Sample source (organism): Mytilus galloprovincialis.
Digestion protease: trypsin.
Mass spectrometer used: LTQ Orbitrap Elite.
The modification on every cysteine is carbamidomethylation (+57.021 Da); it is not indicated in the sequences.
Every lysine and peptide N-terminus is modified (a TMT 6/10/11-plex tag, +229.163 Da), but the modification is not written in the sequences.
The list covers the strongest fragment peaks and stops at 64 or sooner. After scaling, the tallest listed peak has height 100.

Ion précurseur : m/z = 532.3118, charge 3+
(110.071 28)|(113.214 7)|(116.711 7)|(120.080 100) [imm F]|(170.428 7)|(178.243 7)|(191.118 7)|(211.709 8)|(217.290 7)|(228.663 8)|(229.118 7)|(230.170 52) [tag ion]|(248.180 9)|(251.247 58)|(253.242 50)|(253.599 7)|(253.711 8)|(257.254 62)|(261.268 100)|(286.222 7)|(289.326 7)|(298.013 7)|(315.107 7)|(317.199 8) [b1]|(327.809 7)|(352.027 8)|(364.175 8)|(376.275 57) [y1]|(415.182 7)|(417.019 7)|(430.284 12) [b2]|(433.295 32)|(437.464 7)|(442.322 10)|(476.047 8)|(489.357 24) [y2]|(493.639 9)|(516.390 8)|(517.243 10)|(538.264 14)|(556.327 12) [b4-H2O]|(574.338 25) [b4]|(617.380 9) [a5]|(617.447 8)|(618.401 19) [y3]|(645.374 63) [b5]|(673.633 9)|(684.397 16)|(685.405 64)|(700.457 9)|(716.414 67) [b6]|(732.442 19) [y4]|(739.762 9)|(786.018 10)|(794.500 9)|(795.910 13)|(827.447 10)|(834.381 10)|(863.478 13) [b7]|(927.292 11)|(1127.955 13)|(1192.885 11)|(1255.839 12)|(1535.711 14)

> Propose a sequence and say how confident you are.
SIGSAAFNELK - very strong, 99%

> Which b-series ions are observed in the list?
b1, b2, b4, b5, b6 and b7.